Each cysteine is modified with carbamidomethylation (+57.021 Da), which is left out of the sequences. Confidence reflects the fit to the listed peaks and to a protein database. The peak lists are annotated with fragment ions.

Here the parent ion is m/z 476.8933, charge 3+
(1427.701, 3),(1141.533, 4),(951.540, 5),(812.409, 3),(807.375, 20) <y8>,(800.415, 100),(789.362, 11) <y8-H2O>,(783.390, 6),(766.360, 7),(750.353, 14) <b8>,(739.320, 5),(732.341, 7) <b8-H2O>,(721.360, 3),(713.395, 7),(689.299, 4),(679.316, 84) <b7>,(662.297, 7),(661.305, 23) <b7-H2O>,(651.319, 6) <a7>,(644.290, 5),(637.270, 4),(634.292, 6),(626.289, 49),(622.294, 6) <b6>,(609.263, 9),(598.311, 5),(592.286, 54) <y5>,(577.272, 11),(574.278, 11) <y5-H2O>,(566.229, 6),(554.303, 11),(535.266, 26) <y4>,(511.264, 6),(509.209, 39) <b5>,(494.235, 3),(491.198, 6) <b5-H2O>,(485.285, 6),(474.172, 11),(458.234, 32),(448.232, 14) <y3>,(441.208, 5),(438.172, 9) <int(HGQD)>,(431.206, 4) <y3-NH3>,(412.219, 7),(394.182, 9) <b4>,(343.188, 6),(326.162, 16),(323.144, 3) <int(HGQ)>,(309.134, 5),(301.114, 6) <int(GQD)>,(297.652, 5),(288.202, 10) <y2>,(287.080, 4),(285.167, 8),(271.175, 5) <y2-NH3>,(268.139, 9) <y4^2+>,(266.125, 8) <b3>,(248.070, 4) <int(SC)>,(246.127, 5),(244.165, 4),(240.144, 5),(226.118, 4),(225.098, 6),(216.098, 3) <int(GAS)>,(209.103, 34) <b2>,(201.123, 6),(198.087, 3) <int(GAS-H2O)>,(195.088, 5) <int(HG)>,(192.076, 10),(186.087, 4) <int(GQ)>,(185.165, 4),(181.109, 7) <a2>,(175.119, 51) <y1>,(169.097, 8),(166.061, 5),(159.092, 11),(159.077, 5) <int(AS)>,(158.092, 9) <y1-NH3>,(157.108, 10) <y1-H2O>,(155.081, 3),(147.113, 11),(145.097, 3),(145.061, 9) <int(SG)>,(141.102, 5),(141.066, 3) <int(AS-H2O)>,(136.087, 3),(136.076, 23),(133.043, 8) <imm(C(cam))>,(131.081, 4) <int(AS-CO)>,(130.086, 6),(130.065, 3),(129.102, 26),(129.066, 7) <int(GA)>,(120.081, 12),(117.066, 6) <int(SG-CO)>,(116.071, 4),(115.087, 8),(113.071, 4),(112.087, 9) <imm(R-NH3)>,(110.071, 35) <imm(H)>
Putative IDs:
#1 AHGQDLGASGSCLR - 99%
Modified residues: only the fixed ones
Formula: C56H93N21O21S
Intensity explained: 52%
Bond coverage: 12 of 13
Measured neutral mass: 1427.658 Da
Order not shown by the fragments: A1-H2

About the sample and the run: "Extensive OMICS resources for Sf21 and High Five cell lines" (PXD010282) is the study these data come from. Species in the dataset: Spodoptera frugiperda and Trichoplusia ni. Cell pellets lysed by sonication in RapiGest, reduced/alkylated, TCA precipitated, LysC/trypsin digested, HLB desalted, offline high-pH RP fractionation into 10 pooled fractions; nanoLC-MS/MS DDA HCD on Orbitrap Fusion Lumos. The proteins had been digested by trypsin. Charge deconvolution was applied to those fragments whose charge was readable.